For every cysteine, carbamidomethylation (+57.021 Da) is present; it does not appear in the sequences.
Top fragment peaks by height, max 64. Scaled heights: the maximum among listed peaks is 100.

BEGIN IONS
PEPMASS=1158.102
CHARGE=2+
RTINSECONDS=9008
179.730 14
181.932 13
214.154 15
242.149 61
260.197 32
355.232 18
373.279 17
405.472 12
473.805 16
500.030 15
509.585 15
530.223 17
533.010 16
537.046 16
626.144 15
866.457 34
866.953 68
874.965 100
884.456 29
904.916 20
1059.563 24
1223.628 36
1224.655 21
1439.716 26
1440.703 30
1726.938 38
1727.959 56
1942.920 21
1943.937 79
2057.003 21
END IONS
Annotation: y2+ (260.197); y3+ (373.279); b7+ (884.456); b10+ (1223.628); b12+ (1439.716); b16+ (1942.920); b7-H2O+ (866.457); int(WDLD) (530.223)
Rank 1: VVWDLDRPLETDCTLELLK (prob. 90%)
Monoisotopic mass: 2314.1879 Da
Intensity explained: 24%
Bonds covered: 5 of 18
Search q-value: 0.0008
Organism: Mus musculus
Neutral mass: 2314.189 Da
Residues the ladder does not order: V1-R7, P8-E10, T11-D12, C13-E16, L18-K19

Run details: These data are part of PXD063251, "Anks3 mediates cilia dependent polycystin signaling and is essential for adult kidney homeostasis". The sample was obtained from Mus musculus. Digestion enzyme: trypsin. The peptides were measured on Q Exactive Plus.